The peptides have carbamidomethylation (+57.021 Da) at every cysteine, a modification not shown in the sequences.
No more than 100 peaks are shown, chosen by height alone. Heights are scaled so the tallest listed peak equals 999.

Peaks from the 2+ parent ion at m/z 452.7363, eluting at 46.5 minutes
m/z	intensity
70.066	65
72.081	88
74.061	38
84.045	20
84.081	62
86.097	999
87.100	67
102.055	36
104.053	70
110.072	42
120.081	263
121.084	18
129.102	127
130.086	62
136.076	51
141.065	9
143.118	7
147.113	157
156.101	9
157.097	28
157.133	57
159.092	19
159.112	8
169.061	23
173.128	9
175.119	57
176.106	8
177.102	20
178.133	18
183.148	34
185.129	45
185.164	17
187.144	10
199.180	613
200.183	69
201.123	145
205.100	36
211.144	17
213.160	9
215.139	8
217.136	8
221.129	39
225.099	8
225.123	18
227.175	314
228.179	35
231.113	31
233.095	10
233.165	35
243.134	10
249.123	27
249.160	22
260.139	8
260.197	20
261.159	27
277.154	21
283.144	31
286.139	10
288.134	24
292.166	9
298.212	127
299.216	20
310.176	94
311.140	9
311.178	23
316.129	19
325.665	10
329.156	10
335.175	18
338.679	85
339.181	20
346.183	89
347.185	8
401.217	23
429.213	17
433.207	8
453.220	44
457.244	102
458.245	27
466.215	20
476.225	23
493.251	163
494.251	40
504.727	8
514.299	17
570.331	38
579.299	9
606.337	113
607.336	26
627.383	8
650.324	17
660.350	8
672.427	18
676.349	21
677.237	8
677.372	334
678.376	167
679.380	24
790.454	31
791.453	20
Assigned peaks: 147.113: y_1, 335.175: y_3, 466.215: y_4, 579.299: y_5, 676.349: y_6, 338.679: y_6²⁺, 129.102: y_1-H2O, 130.086: y_1-NH3, 225.099: y_4-NH3²⁺, 201.123: a_2, 70.066: imm(P), 84.081: imm(K-NH3), 86.097: imm(L/I), 104.053: imm(M), 87.100: imm(L/I) iso1, 339.181: y_6²⁺ iso1
Best match: DLPIMMGK
Conf.: fairly confident
Mods: none
Molecular formula: C39H69N9O11S2
Calculated mass: 903.4558 Da
Error: +2.5 ppm
Backbone bonds with an ion: 5 of 7
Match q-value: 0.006
Protein: Uncharacterized protein (PSYICH_LOCUS2679, A0A9P0CFR0)
Protein positions: 126-133
Taxon: Psylliodes chrysocephalus
Residues the ladder does not order: D1-L2, M6-G7

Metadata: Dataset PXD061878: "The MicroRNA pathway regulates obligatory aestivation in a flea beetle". Taxonomy: Psylliodes chrysocephalus. Conditions of this sample: material: whole body, adult females (pool of 4). Digestion protease: trypsin. The instrument was Q Exactive, and the fragmentation method was HCD.